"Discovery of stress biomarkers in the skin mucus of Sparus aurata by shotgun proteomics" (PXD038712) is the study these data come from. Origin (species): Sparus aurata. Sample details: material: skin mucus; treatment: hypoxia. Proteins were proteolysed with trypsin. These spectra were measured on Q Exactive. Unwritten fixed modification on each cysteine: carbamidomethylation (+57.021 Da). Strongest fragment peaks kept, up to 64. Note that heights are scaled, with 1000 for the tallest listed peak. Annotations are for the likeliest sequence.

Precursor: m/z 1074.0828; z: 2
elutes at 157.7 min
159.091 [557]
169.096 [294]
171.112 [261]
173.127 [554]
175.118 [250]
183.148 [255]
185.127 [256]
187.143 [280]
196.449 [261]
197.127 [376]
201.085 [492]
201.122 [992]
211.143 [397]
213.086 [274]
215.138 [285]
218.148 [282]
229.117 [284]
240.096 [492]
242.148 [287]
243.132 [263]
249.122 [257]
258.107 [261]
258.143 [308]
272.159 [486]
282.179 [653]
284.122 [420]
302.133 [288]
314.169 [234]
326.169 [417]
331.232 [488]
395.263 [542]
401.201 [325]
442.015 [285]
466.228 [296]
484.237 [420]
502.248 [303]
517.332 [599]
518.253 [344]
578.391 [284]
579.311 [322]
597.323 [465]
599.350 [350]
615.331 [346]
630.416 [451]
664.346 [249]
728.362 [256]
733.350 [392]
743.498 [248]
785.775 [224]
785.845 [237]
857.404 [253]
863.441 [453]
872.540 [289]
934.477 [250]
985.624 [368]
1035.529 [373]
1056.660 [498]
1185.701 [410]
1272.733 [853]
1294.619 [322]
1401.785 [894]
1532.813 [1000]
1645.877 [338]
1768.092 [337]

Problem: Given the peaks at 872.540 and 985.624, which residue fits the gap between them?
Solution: The spacing of 113.084 matches leucine or isoleucine (L/I), whose residue mass is 113.084.

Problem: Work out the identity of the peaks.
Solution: 218.148 is y2; 331.232 is y3; 517.332 is y5; 630.416 is y6; 743.498 is y7; 872.540 is y8; 985.624 is y9; 1056.660 is y10; 1185.701 is y11; 1272.733 is y12; 1401.785 is y13; 1532.813 is y14; 201.122 is b2; 272.159 is b3; 401.201 is b4; 502.248 is b5; 615.331 is b6; 484.237 is b5-H2O; 597.323 is b6-H2O; 728.362 is b7-H2O; 857.404 is b8-H2O; 173.127 is a2; 185.127 is internal-LA; 187.143 is internal-TL-CO; 197.127 is internal-TL-H2O; 201.085 is internal-AE; 215.138 is internal-TL; 243.132 is internal-LE; 284.122 is internal-AET-H2O; 302.133 is internal-AET; 314.169 is internal-LAE

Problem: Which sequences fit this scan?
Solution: SLAETLMESEALEILSVLAK
Assignment confidence: confident

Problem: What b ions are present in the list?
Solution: b2, b3, b4, b5 and b6.

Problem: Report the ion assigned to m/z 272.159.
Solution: For m/z 272.159, the assignment is b3: the first 3 residues (SLA), charge 1+.

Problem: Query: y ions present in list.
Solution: y2, y3, y5, y6, y7, y8, y9, y10, y11, y12, y13 and y14.

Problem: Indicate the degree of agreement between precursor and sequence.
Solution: The error is +3.1 ppm relative to the theoretical m/z of 1074.0794.